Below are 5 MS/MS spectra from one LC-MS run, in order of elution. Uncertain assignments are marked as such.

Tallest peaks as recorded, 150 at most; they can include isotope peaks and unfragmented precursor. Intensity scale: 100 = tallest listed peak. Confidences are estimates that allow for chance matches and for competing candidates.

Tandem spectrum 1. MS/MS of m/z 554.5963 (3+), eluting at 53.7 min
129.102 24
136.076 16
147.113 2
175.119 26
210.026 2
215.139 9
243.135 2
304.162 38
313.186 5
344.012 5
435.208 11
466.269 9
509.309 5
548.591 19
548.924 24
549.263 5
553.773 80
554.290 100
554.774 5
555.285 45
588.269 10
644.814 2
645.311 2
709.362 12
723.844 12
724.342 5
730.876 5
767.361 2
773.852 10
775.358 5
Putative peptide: QSGTLERN(deam)ELNDER
Certainty: good, 85%
Lower-ranked matches: QSGTLERNELN(deam)DER, speculative, 10%
The peaks do not settle the modification site.
Fragment ions (first sequence):
  175.119 y1
  215.139 int. TL
  243.135 int. LE
  304.162 y2
  435.208 b8-H2O(2+)
  548.591 prec-H2O(3+)
  548.924 prec-NH3(3+)
  549.263 prec-NH3(3+) iso1
  588.269 y9(2+)
  644.814 y10(2+)
  645.311 y10(2+) iso1
  723.844 y12(2+)
  724.342 y12(2+) iso1
  767.361 y13(2+)
  775.358 y6

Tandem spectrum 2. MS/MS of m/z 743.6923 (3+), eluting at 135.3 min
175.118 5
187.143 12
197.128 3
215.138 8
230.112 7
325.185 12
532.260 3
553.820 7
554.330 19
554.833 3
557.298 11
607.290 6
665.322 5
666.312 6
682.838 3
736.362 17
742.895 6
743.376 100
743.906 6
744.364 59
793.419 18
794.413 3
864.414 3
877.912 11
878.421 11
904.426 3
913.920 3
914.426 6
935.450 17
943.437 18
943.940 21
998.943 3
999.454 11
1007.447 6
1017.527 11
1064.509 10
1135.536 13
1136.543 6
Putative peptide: LTQMNFETKAEAQAENFQK selected as M+1
Certainty: firm, 99%
Fragment ions:
  187.143 a2
  197.128 b2-H2O
  215.138 b2
  230.112 int. TQ
  325.185 b3-H2O
  665.322 y5
  682.838 b12(2+)
  736.362 y6
  864.414 y7
  877.912 y15(2+)
  878.421 y15(2+) iso1
  935.450 y8
  943.437 y16(2+)
  943.940 y16(2+) iso1
  998.943 y17-NH3(2+)
  1007.447 y17(2+)
  1064.509 y9
  1135.536 y10
  1136.543 y10 iso1

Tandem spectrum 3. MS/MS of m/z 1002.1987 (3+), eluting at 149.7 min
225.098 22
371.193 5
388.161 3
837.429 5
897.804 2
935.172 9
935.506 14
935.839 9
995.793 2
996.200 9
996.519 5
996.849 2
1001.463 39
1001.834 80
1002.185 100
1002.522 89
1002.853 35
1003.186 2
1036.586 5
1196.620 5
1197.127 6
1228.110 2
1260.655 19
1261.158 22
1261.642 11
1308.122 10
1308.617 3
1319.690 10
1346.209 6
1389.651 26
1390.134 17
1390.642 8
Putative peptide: AELGLGASDLFKKPEQPADSGKGFTLAQK selected as M+1
Certainty: tentative, 60%
Lower-ranked matches: something unlisted, tentative, 40%
Fragment ions:
  371.193 b4
  837.429 y16(2+)
  935.172 y27(3+)
  935.506 y27(3+) iso1
  935.839 y27(3+) iso2
  996.200 prec-NH3(3+)
  1036.586 y10
  1196.620 y22(2+)
  1197.127 y22(2+) iso1
  1260.655 y24(2+)
  1261.158 y24(2+) iso1
  1319.690 y13

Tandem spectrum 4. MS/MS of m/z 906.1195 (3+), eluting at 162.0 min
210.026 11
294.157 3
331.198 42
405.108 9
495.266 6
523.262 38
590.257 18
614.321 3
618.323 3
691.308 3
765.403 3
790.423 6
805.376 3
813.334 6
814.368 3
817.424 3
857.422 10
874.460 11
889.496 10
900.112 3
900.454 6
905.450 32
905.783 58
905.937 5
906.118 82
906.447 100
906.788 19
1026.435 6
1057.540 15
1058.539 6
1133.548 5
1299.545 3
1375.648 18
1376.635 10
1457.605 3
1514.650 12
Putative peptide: HGVLEKFGVEMIGANADTIDKAEDR selected as M+1
Certainty: tentative, 60%
Lower-ranked matches: something unlisted, tentative, 40%
Fragment ions:
  294.157 b3
  614.321 b11(2+)
  618.323 y5
  900.112 prec-NH3(3+)
  900.454 prec-NH3(3+) iso1
  905.783 prec(3+)
  906.118 prec(3+) iso1
  906.447 prec(3+) iso2
  906.788 prec(3+) iso3
  1133.548 y10
  1375.648 y13

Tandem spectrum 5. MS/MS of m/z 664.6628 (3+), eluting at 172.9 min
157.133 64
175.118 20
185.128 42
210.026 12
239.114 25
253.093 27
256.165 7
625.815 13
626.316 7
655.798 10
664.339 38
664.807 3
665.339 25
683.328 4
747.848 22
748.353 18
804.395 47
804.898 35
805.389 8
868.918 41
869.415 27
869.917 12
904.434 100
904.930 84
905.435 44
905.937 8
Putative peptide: ALAELEDN(-nh3)FRYNDAVIR
Certainty: speculative, 20%
Lower-ranked matches: ALAELEDNFRYN(-nh3)DAVIR, speculative, 20%; something unlisted, tentative, 60%
The peaks do not settle the modification site.
Fragment ions (first sequence):
  157.133 a2
  175.118 y1
  185.128 b2
  256.165 b3
  625.815 y10(2+)
  626.316 y10(2+) iso1
  683.328 y11(2+)
  747.848 y12(2+)
  748.353 y12(2+) iso1
  804.395 y13(2+)
  804.898 y13(2+) iso1
  868.918 y14(2+)
  869.415 y14(2+) iso1
  869.917 y14(2+) iso2
  904.434 y15(2+)
  904.930 y15(2+) iso1
  905.435 y15(2+) iso2
  905.937 y15(2+) iso3

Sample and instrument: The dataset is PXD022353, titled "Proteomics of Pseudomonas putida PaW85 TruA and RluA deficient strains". Organism(s): Pseudomonas putida KT2440. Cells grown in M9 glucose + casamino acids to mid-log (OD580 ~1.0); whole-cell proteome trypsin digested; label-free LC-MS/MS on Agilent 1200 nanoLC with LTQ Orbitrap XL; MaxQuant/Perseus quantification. Proteolysis was carried out with trypsin. These spectra were measured on LTQ Orbitrap XL.